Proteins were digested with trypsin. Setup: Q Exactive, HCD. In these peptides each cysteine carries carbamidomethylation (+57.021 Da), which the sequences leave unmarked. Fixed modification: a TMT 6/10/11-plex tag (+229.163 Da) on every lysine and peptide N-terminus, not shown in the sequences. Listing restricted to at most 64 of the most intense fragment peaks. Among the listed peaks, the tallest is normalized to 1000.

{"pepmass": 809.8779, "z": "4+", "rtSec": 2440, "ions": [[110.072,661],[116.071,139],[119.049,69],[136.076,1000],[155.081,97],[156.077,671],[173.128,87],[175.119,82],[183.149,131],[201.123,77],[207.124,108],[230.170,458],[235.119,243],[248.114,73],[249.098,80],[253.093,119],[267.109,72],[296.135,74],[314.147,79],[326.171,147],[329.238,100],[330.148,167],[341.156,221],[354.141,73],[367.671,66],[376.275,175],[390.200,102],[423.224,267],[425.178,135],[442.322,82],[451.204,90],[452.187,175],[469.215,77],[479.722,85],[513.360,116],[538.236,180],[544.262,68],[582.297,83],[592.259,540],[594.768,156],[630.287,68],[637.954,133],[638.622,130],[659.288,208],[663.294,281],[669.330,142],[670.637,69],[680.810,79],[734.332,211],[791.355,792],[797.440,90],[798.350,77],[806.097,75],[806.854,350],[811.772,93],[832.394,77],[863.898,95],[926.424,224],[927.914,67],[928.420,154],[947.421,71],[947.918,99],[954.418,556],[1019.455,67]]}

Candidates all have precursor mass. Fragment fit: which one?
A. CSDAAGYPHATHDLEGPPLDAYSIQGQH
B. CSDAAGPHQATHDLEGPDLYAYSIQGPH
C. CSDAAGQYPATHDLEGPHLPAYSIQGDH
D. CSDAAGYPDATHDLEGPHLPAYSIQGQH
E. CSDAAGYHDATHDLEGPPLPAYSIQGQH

Chosen: A (CSDAAGYPHATHDLEGPPLDAYSIQGQH).

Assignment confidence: 0.99
Ions assigned: 110.072 [immonium H]; 136.076 [immonium Y]; 155.081 [internal GP]; 156.077 [y(1)]; 173.128 [internal SI-CO]; 201.123 [internal SI]; 207.124 [internal PH-CO]; 230.170 [whole tag]; 235.119 [internal PH]; 253.093 [internal HD]; 267.109 [y(2)-NH3]; 314.147 [internal QGQ]; 326.171 [internal PLD]; 341.156 [y(3)]; 354.141 [internal THD]; 390.200 [b(1)]; 423.224 [internal PPLD]; 425.178 [internal ATHD]; 451.204 [y(4)-H2O]; 452.187 [y(4)-NH3]; 469.215 [y(4)]; 538.236 [b(13)^3]; 544.262 [internal PHATH]; 582.297 [y(5)]; 592.259 [b(3)]; 594.768 [b(9)^2]; 630.287 [b(10)^2]; 637.954 [b(16)^3]; 659.288 [internal PHATHD]; 663.294 [b(4)]; 669.330 [y(6)]; 680.810 [b(11)^2]; 734.332 [b(5)]; 791.355 [b(6)]; 806.854 [b(13)^2]; 832.394 [y(7)]; 926.424 [a(7)]; 927.914 [b(15)^2]; 947.421 [b(16)-H2O^2]; 947.918 [b(16)-H2O^2 13C]; 954.418 [b(7)]